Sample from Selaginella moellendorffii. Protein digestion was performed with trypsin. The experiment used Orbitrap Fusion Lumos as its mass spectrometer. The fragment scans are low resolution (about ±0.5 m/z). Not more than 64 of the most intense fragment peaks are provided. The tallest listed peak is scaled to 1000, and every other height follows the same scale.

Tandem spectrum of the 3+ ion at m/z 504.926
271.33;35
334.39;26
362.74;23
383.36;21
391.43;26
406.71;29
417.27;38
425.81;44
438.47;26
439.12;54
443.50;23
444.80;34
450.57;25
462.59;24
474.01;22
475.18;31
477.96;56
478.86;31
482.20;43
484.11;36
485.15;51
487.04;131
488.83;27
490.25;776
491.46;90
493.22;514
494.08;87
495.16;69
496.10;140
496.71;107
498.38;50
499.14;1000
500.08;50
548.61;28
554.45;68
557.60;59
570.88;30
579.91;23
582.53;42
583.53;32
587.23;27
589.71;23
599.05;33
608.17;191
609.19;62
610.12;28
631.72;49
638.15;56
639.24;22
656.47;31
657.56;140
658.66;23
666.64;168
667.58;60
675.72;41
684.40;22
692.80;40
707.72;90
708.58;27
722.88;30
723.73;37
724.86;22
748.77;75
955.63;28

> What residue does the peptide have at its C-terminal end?
Lysine, K.

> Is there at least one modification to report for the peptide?
No, none to report.

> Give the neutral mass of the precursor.
Evaluating 3 × (m/z − 1.00728) gives 1511.756 Da.

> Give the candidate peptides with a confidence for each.
QAVTEAEKDAHVSK
Match probability: 0.98

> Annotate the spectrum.
499.14 = parent-H2O+++, 493.22 = y_9++, 608.17 = y_11++, 657.56 = y_12++, 487.04 = b_9++, 656.47 = y_6

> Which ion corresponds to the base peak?
m/z: 499.14 | Ion: parent-H2O+++ | Description: the whole peptide after loss of water

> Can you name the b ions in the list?
b9.